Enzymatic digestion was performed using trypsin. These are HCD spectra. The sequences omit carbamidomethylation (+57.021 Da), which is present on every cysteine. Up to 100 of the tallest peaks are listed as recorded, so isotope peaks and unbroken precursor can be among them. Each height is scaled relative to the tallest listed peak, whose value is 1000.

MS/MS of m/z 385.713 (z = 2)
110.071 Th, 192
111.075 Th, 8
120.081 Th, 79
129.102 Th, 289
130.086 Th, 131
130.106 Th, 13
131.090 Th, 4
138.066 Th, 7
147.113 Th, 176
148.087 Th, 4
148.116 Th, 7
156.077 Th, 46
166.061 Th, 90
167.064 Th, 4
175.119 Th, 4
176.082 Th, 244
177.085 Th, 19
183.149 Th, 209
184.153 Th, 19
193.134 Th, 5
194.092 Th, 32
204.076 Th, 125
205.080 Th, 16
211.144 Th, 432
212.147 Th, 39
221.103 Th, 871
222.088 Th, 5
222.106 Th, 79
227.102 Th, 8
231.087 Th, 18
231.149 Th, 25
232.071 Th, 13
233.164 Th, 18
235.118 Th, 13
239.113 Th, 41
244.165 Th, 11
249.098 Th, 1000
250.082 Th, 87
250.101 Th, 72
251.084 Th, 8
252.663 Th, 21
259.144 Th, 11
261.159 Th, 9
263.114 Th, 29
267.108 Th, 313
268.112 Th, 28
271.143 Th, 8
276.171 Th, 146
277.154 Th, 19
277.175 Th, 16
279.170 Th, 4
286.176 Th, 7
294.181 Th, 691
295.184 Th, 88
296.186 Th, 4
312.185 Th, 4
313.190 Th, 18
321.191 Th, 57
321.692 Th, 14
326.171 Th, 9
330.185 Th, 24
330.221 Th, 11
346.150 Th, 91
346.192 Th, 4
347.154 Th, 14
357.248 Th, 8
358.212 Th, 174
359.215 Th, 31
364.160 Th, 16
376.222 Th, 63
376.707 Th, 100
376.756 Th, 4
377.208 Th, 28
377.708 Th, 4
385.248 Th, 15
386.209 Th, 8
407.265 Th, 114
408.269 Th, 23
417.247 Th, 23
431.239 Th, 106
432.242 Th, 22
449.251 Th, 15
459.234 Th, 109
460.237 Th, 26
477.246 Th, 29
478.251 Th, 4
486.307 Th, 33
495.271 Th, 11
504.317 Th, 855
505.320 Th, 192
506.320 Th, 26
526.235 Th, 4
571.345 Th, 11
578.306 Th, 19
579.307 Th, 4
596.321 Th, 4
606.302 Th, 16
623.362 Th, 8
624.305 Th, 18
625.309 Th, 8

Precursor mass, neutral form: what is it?
769.411 Da, which is the difference m/z − 1.00728 multiplied by 2.

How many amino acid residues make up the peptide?
The peptide has 6 residues.

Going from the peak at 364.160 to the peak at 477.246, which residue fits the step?
The difference is 113.086, which corresponds to leucine or isoleucine (L/I), residue mass 113.084.

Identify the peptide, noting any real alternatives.
EHPLFK (confidence 99%)

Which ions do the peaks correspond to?
110.071	H immonium
111.075	H immonium isotope
120.081	F immonium
129.102	y(1)-H2O
130.086	y(1)-NH3
130.106	y(1)-H2O isotope
131.090	y(1)-NH3 isotope
147.113	y(1)
148.116	y(1) isotope
183.149	internal-PL-CO
184.153	internal-PL-CO isotope
211.144	internal-PL
212.147	internal-PL isotope
233.164	internal-LF-CO
235.118	internal-HP
239.113	a(2)
249.098	b(2)-H2O
250.101	b(2)-H2O isotope
252.663	y(4) 2+
261.159	internal-LF
267.108	b(2)
268.112	b(2) isotope
276.171	y(2)-H2O
277.154	y(2)-NH3
277.175	y(2)-H2O isotope
294.181	y(2)
295.184	y(2) isotope
296.186	y(2) 2nd isotope
321.191	y(5) 2+
321.692	y(5) 2+ isotope
346.150	b(3)-H2O
347.154	b(3)-H2O isotope
358.212	internal-PLF
359.215	internal-PLF isotope
364.160	b(3)
376.707	parent-H2O 2+
377.208	parent-H2O 2+ isotope
377.708	parent-H2O 2+ 2nd isotope
407.265	y(3)
408.269	y(3) isotope
449.251	a(4)
459.234	b(4)-H2O
460.237	b(4)-H2O isotope
477.246	b(4)
478.251	b(4) isotope
486.307	y(4)-H2O
495.271	internal-HPLF
504.317	y(4)
505.320	y(4) isotope
506.320	y(4) 2nd isotope
606.302	b(5)-H2O

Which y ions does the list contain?
y1, y2, y3, y4 and y5.

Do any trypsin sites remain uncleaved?
The peptide contains none.

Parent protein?
G protein-coupled receptor kinase 6 (GRK6, P43250), residues 444 to 449.

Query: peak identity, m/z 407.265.
The ion at m/z 407.265 is y(3), corresponding to the last 3 residues (LFK), charge 1+.